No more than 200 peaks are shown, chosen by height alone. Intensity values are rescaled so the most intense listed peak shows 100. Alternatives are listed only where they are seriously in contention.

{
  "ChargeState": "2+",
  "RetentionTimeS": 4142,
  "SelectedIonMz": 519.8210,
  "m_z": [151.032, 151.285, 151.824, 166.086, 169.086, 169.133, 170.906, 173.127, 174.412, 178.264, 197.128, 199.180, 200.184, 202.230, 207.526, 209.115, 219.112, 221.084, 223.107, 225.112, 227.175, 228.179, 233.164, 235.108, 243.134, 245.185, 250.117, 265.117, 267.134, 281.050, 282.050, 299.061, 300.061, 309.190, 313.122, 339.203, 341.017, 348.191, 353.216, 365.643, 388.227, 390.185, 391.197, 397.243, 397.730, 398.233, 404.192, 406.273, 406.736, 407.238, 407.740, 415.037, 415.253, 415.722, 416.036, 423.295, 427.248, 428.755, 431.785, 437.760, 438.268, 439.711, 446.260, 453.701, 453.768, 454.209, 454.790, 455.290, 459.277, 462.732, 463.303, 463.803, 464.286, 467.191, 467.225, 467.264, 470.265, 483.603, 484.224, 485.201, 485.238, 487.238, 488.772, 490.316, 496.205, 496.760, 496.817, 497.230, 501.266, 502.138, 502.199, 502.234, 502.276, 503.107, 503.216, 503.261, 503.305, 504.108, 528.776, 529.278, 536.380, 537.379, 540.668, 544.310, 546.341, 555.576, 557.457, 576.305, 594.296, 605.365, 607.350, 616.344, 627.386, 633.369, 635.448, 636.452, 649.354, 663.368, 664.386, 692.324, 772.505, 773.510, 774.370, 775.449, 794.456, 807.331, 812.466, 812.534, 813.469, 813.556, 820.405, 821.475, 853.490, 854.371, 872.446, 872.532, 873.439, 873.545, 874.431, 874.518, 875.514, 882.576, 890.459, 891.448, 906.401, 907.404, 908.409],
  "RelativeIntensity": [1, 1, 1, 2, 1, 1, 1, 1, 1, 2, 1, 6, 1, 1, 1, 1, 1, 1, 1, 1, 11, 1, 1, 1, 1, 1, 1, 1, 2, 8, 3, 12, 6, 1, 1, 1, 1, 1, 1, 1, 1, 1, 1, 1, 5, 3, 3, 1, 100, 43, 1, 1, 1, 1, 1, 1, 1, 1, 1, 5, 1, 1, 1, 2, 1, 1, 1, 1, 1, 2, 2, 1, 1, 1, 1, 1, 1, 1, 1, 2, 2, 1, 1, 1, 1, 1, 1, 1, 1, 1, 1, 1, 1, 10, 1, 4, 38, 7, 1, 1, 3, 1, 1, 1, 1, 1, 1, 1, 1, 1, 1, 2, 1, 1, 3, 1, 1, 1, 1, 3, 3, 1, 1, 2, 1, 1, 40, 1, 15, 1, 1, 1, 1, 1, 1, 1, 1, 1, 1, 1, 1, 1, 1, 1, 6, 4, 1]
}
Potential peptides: {"LLPVLVHTF": "secure, 99%"}
Modifications: none; Formula: C52H83N11O11; Theoretical neutral mass: 1037.6274 Da; Precursor error: +0.1 ppm; Intensity explained: 59%; Protein match: Metaxin-1 (MTX1, Q13505); Stretches of unproven order: P3-V4
Peak labels: 166.086 is y1+, 169.133 is int. PV-CO, 197.128 is int. PV, 199.180 is a2+, 200.184 is a2+ 13C, 227.175 is b2+, 228.179 is b2+ 13C, 267.134 is y2+, 397.730 is y7-H2O++, 398.233 is y7-H2O++ 13C, 404.192 is y3+, 406.736 is y7++, 407.238 is y7++ 13C, 407.740 is y7++ 13C2, 423.295 is b4+, 503.261 is y4+, 536.380 is b5+, 537.379 is b5+ 13C, 546.341 is int. PVLVH, 616.344 is y5+, 635.448 is b6+, 636.452 is b6+ 13C, 772.505 is b7+, 773.510 is b7+ 13C, 794.456 is y7-H2O+, 812.466 is y7+, 813.469 is y7+ 13C

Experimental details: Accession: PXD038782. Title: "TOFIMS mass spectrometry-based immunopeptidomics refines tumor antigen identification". Organism of origin: Homo sapiens. Sample details: extract: HLA ligand immunoaffinity purification; method: Orbitrap Fusion Lumos DDA. Digestion enzyme: none used. The technique used to fragment the peptides was CID.